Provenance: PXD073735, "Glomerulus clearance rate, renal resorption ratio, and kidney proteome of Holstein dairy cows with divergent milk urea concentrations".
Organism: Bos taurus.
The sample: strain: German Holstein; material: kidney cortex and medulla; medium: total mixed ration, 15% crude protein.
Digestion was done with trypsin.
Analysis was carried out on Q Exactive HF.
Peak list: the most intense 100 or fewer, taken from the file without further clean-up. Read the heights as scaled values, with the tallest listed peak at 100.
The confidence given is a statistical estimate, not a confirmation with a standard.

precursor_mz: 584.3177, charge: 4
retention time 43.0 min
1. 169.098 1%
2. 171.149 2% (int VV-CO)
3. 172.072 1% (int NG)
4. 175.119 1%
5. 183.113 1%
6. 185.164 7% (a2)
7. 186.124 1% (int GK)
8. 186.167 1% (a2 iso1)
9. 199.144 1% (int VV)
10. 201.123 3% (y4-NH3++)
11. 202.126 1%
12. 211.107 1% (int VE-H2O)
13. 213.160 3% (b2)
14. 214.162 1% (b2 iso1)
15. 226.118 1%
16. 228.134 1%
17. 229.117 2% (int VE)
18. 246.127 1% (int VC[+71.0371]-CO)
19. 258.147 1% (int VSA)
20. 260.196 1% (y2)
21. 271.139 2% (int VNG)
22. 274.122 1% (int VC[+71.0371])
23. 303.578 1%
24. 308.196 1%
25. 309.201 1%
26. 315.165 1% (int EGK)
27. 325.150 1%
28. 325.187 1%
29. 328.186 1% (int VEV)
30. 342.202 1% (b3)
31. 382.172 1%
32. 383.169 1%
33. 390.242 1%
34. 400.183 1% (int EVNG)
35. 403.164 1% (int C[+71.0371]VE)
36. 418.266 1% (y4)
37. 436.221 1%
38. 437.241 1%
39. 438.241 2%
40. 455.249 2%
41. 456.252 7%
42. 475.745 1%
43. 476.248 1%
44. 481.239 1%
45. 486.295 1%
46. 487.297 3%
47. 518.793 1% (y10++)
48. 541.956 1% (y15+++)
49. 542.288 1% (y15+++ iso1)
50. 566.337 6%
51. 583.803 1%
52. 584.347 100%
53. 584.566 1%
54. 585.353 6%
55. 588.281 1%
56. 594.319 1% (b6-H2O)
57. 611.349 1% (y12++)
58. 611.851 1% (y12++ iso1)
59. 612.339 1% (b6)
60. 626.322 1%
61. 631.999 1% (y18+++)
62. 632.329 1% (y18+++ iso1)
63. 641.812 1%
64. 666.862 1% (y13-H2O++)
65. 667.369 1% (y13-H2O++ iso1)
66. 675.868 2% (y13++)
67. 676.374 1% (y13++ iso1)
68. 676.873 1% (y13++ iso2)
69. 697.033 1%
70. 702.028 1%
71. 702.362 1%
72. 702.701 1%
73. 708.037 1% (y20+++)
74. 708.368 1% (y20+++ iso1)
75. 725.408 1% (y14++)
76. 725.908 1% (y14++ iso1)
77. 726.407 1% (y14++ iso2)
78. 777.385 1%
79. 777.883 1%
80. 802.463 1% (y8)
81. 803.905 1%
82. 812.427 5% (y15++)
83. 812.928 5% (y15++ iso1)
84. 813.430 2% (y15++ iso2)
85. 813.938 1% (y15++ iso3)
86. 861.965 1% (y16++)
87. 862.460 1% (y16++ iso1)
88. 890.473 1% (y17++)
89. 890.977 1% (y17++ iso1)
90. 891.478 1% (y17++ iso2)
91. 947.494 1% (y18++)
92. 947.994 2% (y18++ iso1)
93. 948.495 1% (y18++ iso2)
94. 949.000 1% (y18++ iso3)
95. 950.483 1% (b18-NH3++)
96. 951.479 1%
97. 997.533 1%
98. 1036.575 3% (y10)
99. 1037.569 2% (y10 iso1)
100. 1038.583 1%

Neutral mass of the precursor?
2333.242 Da, where the mass equals 4 times (m/z − 1.00728).

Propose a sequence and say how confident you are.
1. IVEVNGVC[+71.0371]VEGKPHGEVVSAIK | firm

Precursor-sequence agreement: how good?
+0.2 ppm, based on a calculated m/z of 584.3176.

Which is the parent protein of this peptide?
Na(+)/H(+) exchange regulatory cofactor NHE-RF1 (NHERF1, Q3SZK8), residues 207 to 228; number of other genes with the same peptide: 1.

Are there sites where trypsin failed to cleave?
None.

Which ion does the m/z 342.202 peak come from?
At m/z 342.202 the ion is b3, which denotes the first 3 residues (IVE), charge 1+.